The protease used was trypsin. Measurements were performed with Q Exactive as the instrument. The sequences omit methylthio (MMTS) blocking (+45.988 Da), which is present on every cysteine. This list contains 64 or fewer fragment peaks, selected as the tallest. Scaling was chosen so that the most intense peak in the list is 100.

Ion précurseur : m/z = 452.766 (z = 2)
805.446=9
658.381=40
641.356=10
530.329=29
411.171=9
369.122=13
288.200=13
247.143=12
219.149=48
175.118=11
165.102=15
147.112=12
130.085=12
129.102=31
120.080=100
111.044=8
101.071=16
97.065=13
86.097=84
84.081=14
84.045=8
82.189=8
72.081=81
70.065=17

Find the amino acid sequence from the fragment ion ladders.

The precursor has m/z 452.766 and charge 2+, which gives a neutral mass of 903.517 Da.

y ions in order from the C-terminus, measured from water plus a proton (19.018):
y1 175.118: +156.100 = R
y2 288.200: +113.082 = L/I
y4 530.329: +242.129 = a gap that may be E + L/I, or K + N (this step gives no order)
y5 658.381: +128.052 = Q
y6 805.446: +147.065 = F
Going from the last y ion to the whole peptide (MH+): 99.08 = V

These steps get as far as VFQ<gap 242.129>LR, leaving the gaps open. I and L are not distinguished.

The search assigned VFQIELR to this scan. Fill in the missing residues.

IE accounts for the 242.129 gap (calc. 242.127).
The whole peptide comes to 903.518 Da, against 903.517 measured.

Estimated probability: 0.99
Identified fragments: Imm-V (72.081), Imm-E-H2O (84.045), Imm-L/I (86.097), Imm-Q (101.071), Imm-F (120.080), y1 (175.118), a2 (219.149), b2 (247.143), y2 (288.200), y4 (530.329), y5-NH3 (641.356), y5 (658.381), y6 (805.446)